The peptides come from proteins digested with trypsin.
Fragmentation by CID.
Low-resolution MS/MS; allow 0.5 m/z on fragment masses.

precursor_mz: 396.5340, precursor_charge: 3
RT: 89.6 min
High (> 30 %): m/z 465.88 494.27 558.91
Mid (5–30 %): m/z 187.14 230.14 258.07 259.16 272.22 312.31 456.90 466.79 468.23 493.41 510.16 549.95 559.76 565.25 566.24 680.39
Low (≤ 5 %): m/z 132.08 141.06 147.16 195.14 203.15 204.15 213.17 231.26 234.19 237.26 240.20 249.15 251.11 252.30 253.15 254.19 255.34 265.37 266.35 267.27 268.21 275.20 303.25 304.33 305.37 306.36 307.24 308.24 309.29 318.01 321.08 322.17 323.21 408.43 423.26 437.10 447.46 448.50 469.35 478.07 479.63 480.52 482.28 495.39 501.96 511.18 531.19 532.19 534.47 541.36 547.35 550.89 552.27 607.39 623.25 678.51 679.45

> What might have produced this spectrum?
#1 AWDHLPSFSK 99%

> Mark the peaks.
y4 = 468.23, y5 +P = 565.25, y7++ +HL = 408.43, y8++ +D = 465.88, y9++ +W = 558.91, b2 +AW = 258.07, b3++ +D = 187.14, b4 +H = 510.16, b5 +L = 623.25, b5++ = 312.31, y8-H2O++ = 456.90, y9-H2O++ = 549.95, a2 = 230.14, y4 isotope = 469.35, b4 isotope = 511.18, y5 isotope = 566.24

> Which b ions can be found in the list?
b2, b3, b4 and b5.